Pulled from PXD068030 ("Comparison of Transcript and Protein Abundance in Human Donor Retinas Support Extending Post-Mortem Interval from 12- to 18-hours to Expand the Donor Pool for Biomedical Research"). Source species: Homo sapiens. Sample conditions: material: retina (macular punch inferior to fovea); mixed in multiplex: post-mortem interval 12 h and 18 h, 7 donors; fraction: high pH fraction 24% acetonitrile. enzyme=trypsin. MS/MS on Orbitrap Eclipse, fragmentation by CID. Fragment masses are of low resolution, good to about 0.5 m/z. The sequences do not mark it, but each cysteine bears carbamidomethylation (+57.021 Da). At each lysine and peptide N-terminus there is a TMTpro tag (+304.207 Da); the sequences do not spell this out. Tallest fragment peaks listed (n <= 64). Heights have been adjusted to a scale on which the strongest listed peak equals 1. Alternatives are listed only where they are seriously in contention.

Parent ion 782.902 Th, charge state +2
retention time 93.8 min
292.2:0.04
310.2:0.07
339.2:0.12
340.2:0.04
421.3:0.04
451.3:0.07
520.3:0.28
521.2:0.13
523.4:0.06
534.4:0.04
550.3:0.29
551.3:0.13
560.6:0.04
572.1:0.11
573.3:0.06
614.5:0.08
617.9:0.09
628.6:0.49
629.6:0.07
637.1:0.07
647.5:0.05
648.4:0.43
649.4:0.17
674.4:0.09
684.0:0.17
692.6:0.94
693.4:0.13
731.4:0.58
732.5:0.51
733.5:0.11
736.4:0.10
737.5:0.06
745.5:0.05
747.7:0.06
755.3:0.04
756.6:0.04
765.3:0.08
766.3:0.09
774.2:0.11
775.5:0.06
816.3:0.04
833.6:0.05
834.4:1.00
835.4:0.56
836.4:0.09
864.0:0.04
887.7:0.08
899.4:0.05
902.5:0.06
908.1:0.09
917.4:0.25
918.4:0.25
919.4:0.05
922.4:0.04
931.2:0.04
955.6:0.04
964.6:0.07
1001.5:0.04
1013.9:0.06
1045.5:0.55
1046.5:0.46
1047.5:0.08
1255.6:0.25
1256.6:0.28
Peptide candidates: {"DDIWPNPLQY": "probable"}
PTMs: only the fixed ones | Bonds covered: 4 of 9 | Observed mass: 1563.789 Da | Order taken from the database: D1-I3, P5-N6, P7-L8, Q9-Y10
Peak annotations:
310.2 y2 +QY
520.3 y4 +PL
731.4 y6 +PN
917.4 y7 +W
648.4 b3 +DDI
834.4 b4 +W
1045.5 b6 +PN
1255.6 b8 +PL
292.2 y2-H2O
899.4 y7-H2O
816.3 b4-H2O
649.4 b3 isotope
835.4 b4 isotope
1046.5 b6 isotope